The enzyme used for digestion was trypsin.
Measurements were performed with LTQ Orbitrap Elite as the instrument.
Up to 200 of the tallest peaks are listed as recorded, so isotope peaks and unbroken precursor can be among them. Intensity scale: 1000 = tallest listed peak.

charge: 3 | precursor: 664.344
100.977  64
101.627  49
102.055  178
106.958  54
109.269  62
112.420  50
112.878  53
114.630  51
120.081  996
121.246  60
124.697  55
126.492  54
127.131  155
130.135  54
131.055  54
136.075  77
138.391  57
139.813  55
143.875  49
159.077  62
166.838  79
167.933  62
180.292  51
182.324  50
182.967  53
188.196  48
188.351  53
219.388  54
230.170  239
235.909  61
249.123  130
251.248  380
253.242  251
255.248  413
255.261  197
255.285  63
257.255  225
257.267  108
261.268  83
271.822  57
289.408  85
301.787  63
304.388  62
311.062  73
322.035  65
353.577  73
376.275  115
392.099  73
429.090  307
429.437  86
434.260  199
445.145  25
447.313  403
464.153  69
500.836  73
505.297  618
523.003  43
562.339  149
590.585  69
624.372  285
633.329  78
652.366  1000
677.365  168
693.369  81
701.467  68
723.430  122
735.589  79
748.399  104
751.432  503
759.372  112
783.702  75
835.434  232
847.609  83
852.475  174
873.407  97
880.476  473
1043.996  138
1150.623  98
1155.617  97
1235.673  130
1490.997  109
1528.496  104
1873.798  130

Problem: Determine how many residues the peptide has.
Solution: 14 residues in total.

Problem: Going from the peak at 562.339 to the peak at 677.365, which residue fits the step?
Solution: With a residue mass of 115.027, aspartate (D) matches the gap of 115.026.

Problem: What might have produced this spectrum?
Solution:
1. [TMT6plex]-GFAFVEFESADDAK[TMT6plex] (99%)

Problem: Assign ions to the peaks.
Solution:
y1: 376.275
y2: 447.313
y3: 562.339
y4: 677.365
y5: 748.399
y6: 835.434
b2: 434.260
b3: 505.297
b4: 652.366
b5: 751.432
b6: 880.476
a4: 624.372
a6: 852.475
int. SA: 159.077
imm E: 102.055
imm F: 120.081
tag ion: 230.170
reporter: 127.131
reporter: 130.135